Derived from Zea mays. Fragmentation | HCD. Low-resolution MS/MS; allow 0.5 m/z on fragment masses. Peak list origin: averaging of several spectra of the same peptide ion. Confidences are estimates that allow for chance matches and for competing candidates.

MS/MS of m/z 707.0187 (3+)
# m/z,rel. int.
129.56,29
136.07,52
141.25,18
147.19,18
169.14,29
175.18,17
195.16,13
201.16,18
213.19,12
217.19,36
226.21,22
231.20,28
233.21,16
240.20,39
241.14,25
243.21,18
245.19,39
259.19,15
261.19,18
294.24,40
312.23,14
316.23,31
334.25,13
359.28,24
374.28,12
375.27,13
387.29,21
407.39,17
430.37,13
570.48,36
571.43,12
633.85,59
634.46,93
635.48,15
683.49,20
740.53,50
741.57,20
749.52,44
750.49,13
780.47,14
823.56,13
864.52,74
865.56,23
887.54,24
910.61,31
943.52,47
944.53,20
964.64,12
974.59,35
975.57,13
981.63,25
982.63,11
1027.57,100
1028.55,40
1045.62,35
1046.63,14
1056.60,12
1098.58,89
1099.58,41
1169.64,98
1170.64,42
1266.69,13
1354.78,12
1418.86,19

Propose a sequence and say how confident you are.
EEAENKPYIASM[Oxidation]GIYIFK
Match probability: 99%

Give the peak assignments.
147.19 = y1 +K; 294.24 = y2 +F; 407.39 = y3 +I; 570.48 = y4 +Y; 683.49 = y5 +I; 740.53 = y6 +G; 887.54 = y7 +M[Oxidation]; 974.59 = y8 +S; 1045.62 = y9 +A; 1418.86 = y12 +PYI; 259.19 = b2 +EE; 312.23 = b3-H2O; 780.47 = b7-H2O; 943.52 = b8-H2O; 1056.60 = b9-H2O; 231.20 = a2; 136.07 = immonium Y; 571.43 = y4 M+1; 741.57 = y6 M+1; 944.53 = b8-H2O M+1; 975.57 = y8 M+1; 1046.63 = y9 M+1

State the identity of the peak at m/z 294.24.
The ion y2 accounts for m/z 294.24: the last 2 residues (FK), charge 1+.